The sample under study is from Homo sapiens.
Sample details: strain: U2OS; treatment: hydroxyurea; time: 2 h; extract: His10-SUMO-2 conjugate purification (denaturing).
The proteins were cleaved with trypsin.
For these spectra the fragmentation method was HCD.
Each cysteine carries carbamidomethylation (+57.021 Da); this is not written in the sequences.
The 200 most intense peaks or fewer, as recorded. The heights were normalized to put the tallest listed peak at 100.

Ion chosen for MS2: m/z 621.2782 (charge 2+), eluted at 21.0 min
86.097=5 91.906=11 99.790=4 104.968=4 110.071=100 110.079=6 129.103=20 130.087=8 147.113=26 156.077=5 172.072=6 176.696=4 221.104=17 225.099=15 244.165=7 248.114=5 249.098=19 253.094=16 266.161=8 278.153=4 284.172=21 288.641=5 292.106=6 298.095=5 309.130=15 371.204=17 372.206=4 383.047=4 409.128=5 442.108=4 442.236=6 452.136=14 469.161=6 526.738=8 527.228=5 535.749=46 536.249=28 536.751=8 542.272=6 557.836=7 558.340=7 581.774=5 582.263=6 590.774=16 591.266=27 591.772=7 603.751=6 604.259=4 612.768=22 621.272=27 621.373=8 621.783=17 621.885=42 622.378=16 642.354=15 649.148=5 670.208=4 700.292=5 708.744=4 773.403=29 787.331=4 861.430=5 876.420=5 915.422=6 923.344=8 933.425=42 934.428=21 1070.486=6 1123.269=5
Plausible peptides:
- (carb)-QHCMSLASHK, probability 99%
Calculated mass: 1240.5441 Da; Precursor error: -1.8 ppm; Explained intensity: 59%; Order not fixed by the main ion series: S5-L6
Annotation: 86.097 immonium L/I, 110.071 immonium H, 129.103 y1-H2O, 130.087 y1-NH3, 147.113 y1, 172.072 b1, 225.099 int. SH, 266.161 y2-H2O, 284.172 y2, 292.106 b2-NH3, 298.095 int. HC, 309.130 b2, 371.204 y3, 372.206 y3+i, 442.236 y4, 452.136 b3-NH3, 469.161 b3, 526.738 y9-H2O^2, 527.228 y9-NH3^2, 535.749 y9^2, 536.249 y9^2+i, 536.751 y9^2+2i, 612.768 precursor-NH3^2, 642.354 y6, 670.208 b5-NH3, 773.403 y7, 915.422 y8-H2O, 933.425 y8, 934.428 y8+i, 1070.486 y9